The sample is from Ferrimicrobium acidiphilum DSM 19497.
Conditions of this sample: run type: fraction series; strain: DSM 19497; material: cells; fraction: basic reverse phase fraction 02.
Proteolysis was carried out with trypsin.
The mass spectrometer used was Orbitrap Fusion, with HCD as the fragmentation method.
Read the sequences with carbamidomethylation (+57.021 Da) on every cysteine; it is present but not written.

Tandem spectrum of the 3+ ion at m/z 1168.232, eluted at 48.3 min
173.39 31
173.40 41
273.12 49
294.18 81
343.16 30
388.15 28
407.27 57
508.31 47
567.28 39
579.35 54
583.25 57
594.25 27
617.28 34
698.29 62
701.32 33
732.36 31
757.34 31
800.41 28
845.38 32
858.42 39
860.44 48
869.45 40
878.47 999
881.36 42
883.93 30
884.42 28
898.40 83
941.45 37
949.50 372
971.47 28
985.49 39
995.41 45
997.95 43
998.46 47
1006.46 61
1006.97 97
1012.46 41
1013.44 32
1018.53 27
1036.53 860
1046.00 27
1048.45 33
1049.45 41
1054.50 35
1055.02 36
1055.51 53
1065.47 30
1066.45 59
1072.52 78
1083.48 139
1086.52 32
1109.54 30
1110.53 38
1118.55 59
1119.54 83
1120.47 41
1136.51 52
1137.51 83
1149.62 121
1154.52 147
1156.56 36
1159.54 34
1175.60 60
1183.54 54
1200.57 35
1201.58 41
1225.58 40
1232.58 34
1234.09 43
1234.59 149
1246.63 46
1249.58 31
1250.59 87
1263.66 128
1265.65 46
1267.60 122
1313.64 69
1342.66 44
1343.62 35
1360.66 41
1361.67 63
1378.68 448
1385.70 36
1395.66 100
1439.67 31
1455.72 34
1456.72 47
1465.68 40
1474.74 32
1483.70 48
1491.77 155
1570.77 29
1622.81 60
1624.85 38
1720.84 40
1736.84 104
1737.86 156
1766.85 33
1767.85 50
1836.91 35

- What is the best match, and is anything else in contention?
  YFSNAN[+0.9840]SLNAALQSGQVNMIDNLSAPSDATLFK (95%)

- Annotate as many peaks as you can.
  273.12 int(SNA); 294.18 y2; 343.16 int(IDN); 388.15 int(SNAN[+0.9840]); 407.27 y3; 508.31 y4; 579.35 y5; 583.25 b5; 698.29 b6; 878.47 y8; 898.40 b8; 949.50 y9; 995.41 b9-NH3; 1018.53 y10-H2O; 1036.53 y10; 1046.00 y20-NH3^2; 1065.47 b10-H2O; 1066.45 b10-NH3; 1083.48 b10; 1109.54 y21-H2O^2; 1118.55 y21^2; 1136.51 b11-H2O; 1149.62 y11; 1154.52 b11; 1246.63 y12-NH3; 1249.58 b12-H2O; 1263.66 y12; 1267.60 b12; 1361.67 y13-NH3; 1378.68 y13; 1395.66 b13; 1474.74 y14-NH3; 1491.77 y14; 1622.81 y15; 1736.84 y16; 1766.85 b17; 1767.85 b17 13C